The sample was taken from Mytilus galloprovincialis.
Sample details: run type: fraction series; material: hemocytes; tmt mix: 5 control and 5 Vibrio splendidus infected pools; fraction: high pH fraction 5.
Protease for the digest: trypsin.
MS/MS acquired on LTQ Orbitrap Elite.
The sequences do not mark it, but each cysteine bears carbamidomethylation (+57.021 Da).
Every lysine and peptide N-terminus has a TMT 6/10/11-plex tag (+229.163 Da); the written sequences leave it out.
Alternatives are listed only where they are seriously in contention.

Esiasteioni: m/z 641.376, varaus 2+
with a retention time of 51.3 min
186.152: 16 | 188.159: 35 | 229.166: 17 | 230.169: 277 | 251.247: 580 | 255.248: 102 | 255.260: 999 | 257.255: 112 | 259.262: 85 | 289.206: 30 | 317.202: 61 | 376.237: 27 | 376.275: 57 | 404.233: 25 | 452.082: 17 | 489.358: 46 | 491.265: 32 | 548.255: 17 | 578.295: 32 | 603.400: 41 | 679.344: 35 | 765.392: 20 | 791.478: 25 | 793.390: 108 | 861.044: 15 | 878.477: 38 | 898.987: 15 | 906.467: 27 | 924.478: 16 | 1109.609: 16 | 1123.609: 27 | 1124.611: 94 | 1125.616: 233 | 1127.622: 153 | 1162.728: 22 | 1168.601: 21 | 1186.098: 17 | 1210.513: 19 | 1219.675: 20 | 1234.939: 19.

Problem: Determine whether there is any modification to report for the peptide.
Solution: No reportable modification.

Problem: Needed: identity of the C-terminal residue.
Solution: The residue is lysine (K).

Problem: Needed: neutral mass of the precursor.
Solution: From (m/z − 1.00728) × 2 we get 1280.737 Da.

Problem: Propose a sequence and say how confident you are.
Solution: SSSSTNLK
Estimated confidence: 99%
Close rivals: n/a

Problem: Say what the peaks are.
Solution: 230.169 is cleaved tag, 289.206 is a1, 317.202 is b1, 376.237 is a2, 376.275 is y1, 404.233 is b2, 489.358 is y2, 491.265 is b3, 578.295 is b4, 603.400 is y3, 679.344 is b5, 765.392 is a6, 791.478 is y5, 793.390 is b6, 878.477 is a7, 906.467 is b7

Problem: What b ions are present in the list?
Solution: b1, b2, b3, b4, b5, b6 and b7.

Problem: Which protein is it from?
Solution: Citrate synthase (MGAL_10B048303, A0A8B6C153), residues 29 to 36.